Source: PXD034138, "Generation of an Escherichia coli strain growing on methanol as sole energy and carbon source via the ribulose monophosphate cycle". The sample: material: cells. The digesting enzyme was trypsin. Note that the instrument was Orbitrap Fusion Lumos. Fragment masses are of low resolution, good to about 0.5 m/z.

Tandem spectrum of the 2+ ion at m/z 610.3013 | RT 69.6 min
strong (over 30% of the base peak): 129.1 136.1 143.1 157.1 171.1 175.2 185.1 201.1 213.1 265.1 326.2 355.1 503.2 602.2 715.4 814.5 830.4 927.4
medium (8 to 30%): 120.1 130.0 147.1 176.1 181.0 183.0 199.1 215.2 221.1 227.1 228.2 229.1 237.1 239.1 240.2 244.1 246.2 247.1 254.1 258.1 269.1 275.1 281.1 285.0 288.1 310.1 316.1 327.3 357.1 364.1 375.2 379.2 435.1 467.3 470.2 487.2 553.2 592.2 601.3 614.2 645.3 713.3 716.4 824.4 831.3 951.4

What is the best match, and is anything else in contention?
EYPDLVQEAR
Confidence: 99%
Other possibilities: none in contention

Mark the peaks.
175.2 -> y1, 265.1 -> a2, 157.1 -> y1-H2O, 927.4 -> y8, 602.2 -> y5, 136.1 -> imm Y, 830.4 -> y7, 715.4 -> y6, 503.2 -> y4, 246.2 -> y2, 716.4 -> y6 isotope, 357.1 -> y3-H2O, 831.3 -> y7 isotope, 229.1 -> y2-NH3, 601.3 -> precursor-H2O^2, 275.1 -> b2-H2O, 487.2 -> b4-H2O, 375.2 -> y3

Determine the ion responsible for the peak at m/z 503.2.
The peak at m/z 503.2 is assigned to y4, which represents the last 4 residues (QEAR), charge 1+.

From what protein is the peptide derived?
Putrescine aminotransferase (patA, Q8XAN1), residues 376 to 385.

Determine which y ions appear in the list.
y1, y2, y3, y4, y5, y6, y7 and y8.

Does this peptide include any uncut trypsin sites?
No missed sites.